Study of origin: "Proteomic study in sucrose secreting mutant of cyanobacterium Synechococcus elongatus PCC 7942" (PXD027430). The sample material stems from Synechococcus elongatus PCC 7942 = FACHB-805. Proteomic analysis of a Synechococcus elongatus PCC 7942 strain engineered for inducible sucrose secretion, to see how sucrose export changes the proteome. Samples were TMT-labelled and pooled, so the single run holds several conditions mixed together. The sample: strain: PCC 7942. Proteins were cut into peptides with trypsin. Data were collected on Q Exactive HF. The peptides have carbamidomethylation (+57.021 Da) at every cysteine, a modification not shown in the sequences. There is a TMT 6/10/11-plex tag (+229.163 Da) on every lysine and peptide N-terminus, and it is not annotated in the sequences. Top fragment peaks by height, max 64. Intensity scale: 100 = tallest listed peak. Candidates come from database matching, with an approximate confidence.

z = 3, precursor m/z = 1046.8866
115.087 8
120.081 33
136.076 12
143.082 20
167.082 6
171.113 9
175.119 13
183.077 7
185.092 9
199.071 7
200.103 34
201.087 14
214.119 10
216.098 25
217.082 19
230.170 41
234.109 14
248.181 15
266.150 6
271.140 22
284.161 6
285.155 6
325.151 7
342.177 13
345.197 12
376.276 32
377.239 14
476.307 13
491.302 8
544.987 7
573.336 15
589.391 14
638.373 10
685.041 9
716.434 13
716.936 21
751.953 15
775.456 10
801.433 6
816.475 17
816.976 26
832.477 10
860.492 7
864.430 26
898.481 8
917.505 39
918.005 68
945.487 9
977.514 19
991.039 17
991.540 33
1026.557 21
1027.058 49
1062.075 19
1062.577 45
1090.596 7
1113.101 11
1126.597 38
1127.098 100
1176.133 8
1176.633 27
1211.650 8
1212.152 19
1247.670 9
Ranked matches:
* FVLGEGIEKAESDFAAEVAAQAAAAQS	almost certain
PTMs: only the fixed ones | Chemical formula: C133[13C]8H222N32[15N]2O46 | Calculated monoisotopic mass: 3137.6287 Da | Intensity explained: 67% | Backbone bonds with an ion: 16 of 26 | From protein: Elongation factor Ts (tsf, Q31K58) | Location: 195-221 | Organism: Synechococcus elongatus | Residues the ladder does not order: G4-E5, I7-K9, S12-D13, A20-A25, Q26-S27
Fragment ions:
b17++ iso1: 1127.098
b13++ iso1: 918.005
b15++ iso1: 1027.058
b16++ iso1: 1062.577
intact tag: 230.170
b13++: 917.505
b17++: 1126.597
b14++ iso1: 991.540
imm. F: 120.081
b11++ iso1: 816.976
y2-H2O: 216.098
int AAQ: 271.140
b9++ iso1: 716.936
b15++: 1026.557
b16++: 1062.075
b19++ iso1: 1212.152
y2-NH3: 217.082
b11++: 816.475
b14++: 991.039
b10++: 751.953
b1: 377.239
y2: 234.109
b3: 589.391
b2: 476.307
int AAQA: 342.177
b9++: 716.434
b6: 832.477
int AAA: 214.119
b5: 775.456
b18++: 1176.133
b19++: 1211.650
int AAAA: 285.155